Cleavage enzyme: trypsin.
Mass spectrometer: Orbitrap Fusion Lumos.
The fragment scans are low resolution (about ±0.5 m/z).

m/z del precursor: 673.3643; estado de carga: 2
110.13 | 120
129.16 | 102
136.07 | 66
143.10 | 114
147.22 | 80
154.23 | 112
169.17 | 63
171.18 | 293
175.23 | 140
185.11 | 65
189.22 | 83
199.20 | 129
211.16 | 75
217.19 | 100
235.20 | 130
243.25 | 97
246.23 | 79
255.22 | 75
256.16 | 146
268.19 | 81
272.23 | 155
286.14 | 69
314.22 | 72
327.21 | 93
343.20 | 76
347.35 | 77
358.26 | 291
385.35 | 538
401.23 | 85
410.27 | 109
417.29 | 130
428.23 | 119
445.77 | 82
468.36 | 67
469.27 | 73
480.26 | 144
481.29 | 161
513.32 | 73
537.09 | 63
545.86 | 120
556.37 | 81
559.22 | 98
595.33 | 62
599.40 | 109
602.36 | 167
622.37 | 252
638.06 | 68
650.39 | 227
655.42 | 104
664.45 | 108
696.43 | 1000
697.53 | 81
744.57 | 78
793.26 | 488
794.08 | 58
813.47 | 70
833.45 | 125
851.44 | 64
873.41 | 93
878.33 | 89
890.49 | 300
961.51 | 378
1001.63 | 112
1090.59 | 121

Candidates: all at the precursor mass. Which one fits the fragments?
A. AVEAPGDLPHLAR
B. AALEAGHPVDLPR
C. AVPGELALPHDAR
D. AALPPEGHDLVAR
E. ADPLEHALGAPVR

B
The number of matched b and y ions is 6 for A, 19 for B, 6 for C, 9 for D and 4 for E.

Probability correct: 99%
Peak assignments:
- y1, 175.23
- y2, 272.23
- y3, 385.35
- y5, 599.40
- y6, 696.43
- y7, 833.45
- y7++, 417.29
- y8, 890.49
- y8++, 445.77
- y9, 961.51
- y10, 1090.59
- y10++, 545.86
- y11++, 602.36
- y12++, 638.06
- b2, 143.10
- b3, 256.16
- b6, 513.32
- b7, 650.39
- y2-NH3, 255.22
- a5, 428.23
- a7, 622.37
- y9++ or b10++, 481.29
- prec-H2O++, 664.45
- immonium H, 110.13
- y6 iso1, 697.53